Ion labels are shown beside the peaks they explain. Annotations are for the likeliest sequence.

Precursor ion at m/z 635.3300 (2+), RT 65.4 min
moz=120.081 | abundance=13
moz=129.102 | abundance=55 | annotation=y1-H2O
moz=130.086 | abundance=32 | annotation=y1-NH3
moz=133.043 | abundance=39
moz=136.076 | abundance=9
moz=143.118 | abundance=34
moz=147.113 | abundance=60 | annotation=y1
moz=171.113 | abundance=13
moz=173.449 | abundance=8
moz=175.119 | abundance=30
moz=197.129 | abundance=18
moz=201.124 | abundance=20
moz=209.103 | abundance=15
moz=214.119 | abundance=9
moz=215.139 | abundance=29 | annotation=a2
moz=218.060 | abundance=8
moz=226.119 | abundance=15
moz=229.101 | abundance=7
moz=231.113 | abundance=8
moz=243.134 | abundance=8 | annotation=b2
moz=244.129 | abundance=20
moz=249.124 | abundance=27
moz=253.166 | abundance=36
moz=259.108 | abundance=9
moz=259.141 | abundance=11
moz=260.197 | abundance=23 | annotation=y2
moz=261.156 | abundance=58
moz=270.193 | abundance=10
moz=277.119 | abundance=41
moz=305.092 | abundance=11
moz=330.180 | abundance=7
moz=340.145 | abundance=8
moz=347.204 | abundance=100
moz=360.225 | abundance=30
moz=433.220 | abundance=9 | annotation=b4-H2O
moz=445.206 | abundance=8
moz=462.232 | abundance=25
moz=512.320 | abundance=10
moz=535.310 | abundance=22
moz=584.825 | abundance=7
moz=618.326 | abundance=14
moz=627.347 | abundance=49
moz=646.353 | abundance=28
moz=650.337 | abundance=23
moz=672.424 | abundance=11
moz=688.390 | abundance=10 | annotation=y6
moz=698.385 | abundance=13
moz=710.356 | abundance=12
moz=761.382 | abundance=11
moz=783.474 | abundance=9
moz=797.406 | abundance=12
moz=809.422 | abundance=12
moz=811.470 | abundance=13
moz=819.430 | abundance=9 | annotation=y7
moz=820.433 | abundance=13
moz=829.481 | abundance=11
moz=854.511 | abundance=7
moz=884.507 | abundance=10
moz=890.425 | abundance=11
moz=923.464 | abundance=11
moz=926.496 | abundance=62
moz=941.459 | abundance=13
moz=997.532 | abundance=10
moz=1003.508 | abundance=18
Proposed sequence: EIAHMVAEEIK, probable, 90%
Mods: none
Elemental formula: C55H92N14O18S
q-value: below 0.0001
Protein's organism: Fusobacterium nucleatum
Residues the ladder does not order: E1-I2, A3-H4, V6-E9

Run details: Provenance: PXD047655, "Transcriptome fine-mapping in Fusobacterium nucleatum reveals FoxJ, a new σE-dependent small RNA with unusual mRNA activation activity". This one is from Fusobacterium nucleatum subsp. nucleatum ATCC 23726. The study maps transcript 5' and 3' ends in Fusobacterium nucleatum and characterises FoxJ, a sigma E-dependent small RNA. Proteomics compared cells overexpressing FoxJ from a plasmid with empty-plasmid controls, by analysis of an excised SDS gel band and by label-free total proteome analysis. The digest was prepared with trypsin. Mass spectrometer: Orbitrap Fusion. Fragmentation method: HCD.